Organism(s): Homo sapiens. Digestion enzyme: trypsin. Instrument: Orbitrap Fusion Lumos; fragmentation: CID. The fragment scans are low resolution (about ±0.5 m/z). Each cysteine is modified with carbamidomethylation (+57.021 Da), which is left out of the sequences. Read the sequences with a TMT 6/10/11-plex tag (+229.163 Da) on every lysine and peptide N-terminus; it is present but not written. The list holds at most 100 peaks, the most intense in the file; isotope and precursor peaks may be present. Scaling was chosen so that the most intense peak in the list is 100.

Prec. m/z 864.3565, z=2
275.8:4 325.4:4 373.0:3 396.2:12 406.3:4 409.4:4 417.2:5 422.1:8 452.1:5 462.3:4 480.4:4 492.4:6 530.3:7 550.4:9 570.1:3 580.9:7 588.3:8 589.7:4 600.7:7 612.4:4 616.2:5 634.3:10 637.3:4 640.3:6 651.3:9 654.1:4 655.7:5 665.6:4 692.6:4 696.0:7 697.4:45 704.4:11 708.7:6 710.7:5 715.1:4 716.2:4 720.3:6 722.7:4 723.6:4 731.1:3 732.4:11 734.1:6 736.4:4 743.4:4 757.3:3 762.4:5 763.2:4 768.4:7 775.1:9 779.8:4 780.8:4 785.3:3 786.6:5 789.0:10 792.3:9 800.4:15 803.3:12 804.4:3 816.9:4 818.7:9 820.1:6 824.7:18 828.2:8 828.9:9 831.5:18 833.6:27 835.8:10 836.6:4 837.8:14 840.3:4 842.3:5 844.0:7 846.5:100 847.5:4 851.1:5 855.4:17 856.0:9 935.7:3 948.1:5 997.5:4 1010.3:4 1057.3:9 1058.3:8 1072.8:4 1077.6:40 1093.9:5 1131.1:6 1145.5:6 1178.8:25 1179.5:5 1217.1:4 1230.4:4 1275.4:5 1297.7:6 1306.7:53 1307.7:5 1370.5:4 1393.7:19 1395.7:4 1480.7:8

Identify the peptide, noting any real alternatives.
DSSGQEDETQSSND
P(correct): 99%
Competing matches: none found

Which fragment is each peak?
1306.7 = b10; 1077.6 = b8; 833.6 = b6; 1393.7 = b11; 855.4 = prec-H2O++; 704.4 = b5; 634.3 = y6-NH3; 651.3 = y6; 550.4 = y5; 1480.7 = b12; 1307.7 = b10 isotope; 762.4 = y7-H2O